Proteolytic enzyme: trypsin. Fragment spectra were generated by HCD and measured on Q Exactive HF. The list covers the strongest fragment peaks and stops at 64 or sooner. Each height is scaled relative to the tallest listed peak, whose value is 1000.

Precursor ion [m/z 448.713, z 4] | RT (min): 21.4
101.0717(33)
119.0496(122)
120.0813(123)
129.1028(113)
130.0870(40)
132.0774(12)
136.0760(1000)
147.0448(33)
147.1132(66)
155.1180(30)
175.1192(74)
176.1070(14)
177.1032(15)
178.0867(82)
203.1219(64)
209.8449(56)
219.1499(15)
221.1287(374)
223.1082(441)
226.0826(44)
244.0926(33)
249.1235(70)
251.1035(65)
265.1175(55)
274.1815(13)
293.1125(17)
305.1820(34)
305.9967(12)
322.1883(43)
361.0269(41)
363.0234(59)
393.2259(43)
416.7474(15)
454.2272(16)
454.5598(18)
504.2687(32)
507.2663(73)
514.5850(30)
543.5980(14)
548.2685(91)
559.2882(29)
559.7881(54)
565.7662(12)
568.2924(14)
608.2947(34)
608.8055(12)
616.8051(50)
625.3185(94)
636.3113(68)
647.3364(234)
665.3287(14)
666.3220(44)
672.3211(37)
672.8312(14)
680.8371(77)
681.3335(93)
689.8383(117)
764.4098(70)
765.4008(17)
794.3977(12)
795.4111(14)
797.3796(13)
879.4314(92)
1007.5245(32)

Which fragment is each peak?
101.07 = imm Q | 120.08 = imm F | 136.08 = imm Y | 175.12 = y1 | 223.11 = a2 | 226.08 = internal-EN-H2O | 244.09 = internal-EN | 251.10 = b2 | 265.12 = internal-YE-CO | 293.11 = internal-YE | 322.19 = y2 | 393.23 = y3 | 504.27 = y8++ | 507.27 = y4 | 514.59 = y12+++ | 543.60 = y13+++ | 559.29 = y9-H2O++ | 559.79 = y9-NH3++ | 568.29 = y9++ | 616.81 = y10-NH3++ | 625.32 = y10++ | 636.31 = y5 | 680.84 = y11-H2O++ | 681.33 = y11-NH3++ | 689.84 = y11++ | 764.41 = y6 | 879.43 = y7 | 1007.52 = y8

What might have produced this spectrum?
YSYENQKDKENAFR
Certainty: firm

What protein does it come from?
Exported protein (CD630_13540, Q18BM0), residues 149 to 162.

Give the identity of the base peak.
m/z 136.0760 is identified as imm Y, representing the immonium ion of tyrosine.